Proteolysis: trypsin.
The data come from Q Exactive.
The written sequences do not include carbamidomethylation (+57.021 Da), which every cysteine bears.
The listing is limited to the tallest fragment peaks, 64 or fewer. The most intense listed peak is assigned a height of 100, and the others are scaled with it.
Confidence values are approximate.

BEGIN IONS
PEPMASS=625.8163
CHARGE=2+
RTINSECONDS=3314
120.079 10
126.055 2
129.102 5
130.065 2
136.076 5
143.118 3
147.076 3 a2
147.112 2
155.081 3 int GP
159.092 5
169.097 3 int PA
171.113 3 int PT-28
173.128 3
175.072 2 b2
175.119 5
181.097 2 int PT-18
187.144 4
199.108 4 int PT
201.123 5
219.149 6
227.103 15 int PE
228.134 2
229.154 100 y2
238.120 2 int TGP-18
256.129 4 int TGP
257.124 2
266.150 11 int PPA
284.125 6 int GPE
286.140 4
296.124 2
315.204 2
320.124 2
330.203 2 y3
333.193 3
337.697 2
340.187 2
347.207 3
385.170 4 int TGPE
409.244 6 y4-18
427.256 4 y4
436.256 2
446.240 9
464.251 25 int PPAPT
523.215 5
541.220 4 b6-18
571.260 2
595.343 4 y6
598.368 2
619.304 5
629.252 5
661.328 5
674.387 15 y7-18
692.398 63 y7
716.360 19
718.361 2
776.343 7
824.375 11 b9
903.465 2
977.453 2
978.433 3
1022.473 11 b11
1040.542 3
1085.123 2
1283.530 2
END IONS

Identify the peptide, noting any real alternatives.
1. SSTGPEPPAPTPL - 99%

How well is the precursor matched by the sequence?
Compared with the calculated m/z (625.8168), the error amounts to -0.8 ppm.

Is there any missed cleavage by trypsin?
Missed cleavages: none.